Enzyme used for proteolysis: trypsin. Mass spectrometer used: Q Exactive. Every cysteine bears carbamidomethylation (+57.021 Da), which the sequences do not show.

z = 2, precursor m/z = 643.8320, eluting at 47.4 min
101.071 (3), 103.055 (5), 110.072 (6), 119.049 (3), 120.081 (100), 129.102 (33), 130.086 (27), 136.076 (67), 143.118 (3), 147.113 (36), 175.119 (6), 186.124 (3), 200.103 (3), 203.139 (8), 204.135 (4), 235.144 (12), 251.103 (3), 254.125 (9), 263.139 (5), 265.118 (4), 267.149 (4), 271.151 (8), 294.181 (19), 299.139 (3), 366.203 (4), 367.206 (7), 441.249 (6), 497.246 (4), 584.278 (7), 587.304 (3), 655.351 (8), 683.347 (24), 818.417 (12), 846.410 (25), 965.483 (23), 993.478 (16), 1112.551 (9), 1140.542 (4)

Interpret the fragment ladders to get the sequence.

The 2+ precursor ion, m/z 643.8320, has neutral mass 1285.649 Da.

Starting from water plus a proton (19.018), the y series reads from the C-terminus:
y1 147.113: +128.095 = K
y2 294.181: +147.068 = F
y3 441.249: +147.068 = F
From the final y ion to the full peptide (MH+): 845.41 = a gap, left open

b series from the N-terminal end, starting value H+ (1.007):
b2 271.151: +270.144 = a gap (could be N + R, in either order)
b4 497.246: +226.095 = a gap (could be E + P, in either order)
b5 584.278: +87.032 = S
b6 683.347: +99.069 = V
b7 846.410: +163.063 = Y
b8 993.478: +147.068 = F
b9 1140.542: +147.064 = F
Between the last b ion and the whole peptide (MH+ - H2O): 128.10 = K

These singly charged ions give only part of the sequence: <gap 270.144><gap 226.095>SVYFFK.

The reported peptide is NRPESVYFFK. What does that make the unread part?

NR accounts for the 270.144 gap (calc. 270.144).
PE accounts for the 226.095 gap (calc. 226.095).
Total: 1285.646 Da calculated, 1285.649 Da from the precursor.

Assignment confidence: 0.99
Peak identities: Imm-F = 120.081, y1-18 = 129.102, y1-17 = 130.086, Imm-Y = 136.076, y1 = 147.113, internal VY-28 = 235.144, b2-17 = 254.125, internal VY = 263.139, b2 = 271.151, y2 = 294.181, y3 = 441.249, b4 = 497.246, b5 = 584.278, a6 = 655.351, b6 = 683.347, a7 = 818.417, b7 = 846.410, a8 = 965.483, b8 = 993.478, a9 = 1112.551, b9 = 1140.542